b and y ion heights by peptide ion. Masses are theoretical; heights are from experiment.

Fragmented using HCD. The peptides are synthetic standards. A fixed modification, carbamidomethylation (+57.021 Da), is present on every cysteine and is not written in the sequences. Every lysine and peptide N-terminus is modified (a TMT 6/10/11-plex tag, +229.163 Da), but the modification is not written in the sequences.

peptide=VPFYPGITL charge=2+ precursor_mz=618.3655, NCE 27
132.102: 5 = y1+, 233.150: 61 = y2+, 329.239: 15 = b1+, 500.308: 40 = y5+, 573.360: 15 = b3+
736.423: 100 = b4+, 890.497: 52 = b6+, 1003.581: 44 = b7+

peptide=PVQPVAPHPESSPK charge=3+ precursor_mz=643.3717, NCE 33
237.168: 2 = y2++, 376.276: 100 = y1+, 426.291: 14 = b2+, 437.248: 36 = y6++, 473.328: 52 = y2+
505.777: 6 = y7++, 528.314: 33 = b8++, 554.350: 52 = b3+, 560.361: 14 = y3+, 589.822: 6 = y9++
641.361: 8 = b10++, 647.393: 38 = y4+, 651.403: 2 = b4+, 687.883: 5 = y11++, 728.393: 2 = b12++
750.471: 22 = b5+, 776.435: 11 = y5+, 821.508: 57 = b6+, 873.488: 72 = y6+, 918.561: 2 = b7+
1010.547: 3 = y7+, 1055.620: 10 = b8+, 1107.600: 3 = y8+

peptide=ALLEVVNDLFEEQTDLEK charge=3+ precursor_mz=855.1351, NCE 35
301.207: 36 = b1+, 376.276: 100 = y1+, 414.291: 18 = b2+, 505.318: 36 = y2+, 527.375: 18 = b3+
618.402: 27 = y3+, 656.418: 36 = b4+, 733.429: 36 = y4+, 755.486: 64 = b5+, 834.477: 36 = y5+
854.555: 27 = b6+, 962.536: 9 = y6+, 1083.625: 55 = b8+, 1196.709: 27 = b9+

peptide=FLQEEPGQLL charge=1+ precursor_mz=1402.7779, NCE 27
377.239: 5 = b1+, 490.323: 8 = b2+, 527.319: 15 = y5+, 618.381: 14 = b3+, 656.361: 2 = y6+
747.424: 25 = b4+, 876.466: 100 = b5+, 913.463: 1 = y8+, 973.519: 4 = b6+, 1026.547: 2 = y9+
1030.541: 6 = b7+, 1158.599: 22 = b8+, 1271.683: 24 = b9+

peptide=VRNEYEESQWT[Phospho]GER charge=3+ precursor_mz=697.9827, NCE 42
175.119: 100 = y1+, 243.174: 16 = b2++, 300.195: 16 = b3++, 304.162: 5 = y2+, 329.239: 15 = b1+
361.183: 37 = y3+, 364.716: 47 = b4++, 446.248: 14 = b5++, 485.340: 5 = b2+, 510.769: 32 = b6++
575.291: 27 = b7++, 599.383: 4 = b3+, 618.807: 24 = b8++, 682.836: 20 = b9++, 728.425: 9 = b4+
891.489: 5 = b5+, 1020.531: 7 = b6+, 1149.574: 7 = b7+, 1236.606: 6 = b8+, 1364.664: 3 = b9+

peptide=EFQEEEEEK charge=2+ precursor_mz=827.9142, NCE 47
359.213: 100 = b1+, 376.276: 28 = y1+, 505.318: 11 = y2+, 506.281: 26 = b2+, 634.340: 22 = b3+
763.382: 14 = b4+, 892.425: 10 = b5+, 1021.468: 5 = b6+, 1150.510: 2 = b7+

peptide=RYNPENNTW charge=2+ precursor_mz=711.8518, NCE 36
205.097: 30 = y1+, 306.145: 25 = y2+, 380.719: 13 = b4++, 386.271: 23 = b1+, 445.240: 57 = b5++
502.262: 80 = b6++, 549.335: 10 = b2+, 559.283: 100 = b7++, 663.378: 58 = b3+, 760.326: 5 = y6+
889.473: 38 = b5+, 1003.516: 40 = b6+, 1117.559: 32 = b7+, 1218.606: 7 = b8+

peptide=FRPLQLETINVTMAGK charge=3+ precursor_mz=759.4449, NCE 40
376.276: 100 = y1+, 377.239: 16 = b1+, 433.297: 59 = y2+, 436.271: 10 = b5++, 492.813: 10 = b6++
504.334: 62 = y3+, 557.335: 62 = b7++, 607.858: 66 = b8++, 635.375: 41 = y4+, 664.400: 23 = b9++
721.422: 57 = b10++, 736.422: 53 = y5+, 835.491: 13 = y6+, 871.535: 9 = b5+, 872.497: 9 = y14++
949.534: 11 = y7+, 1113.662: 17 = b7+, 1214.709: 17 = b8+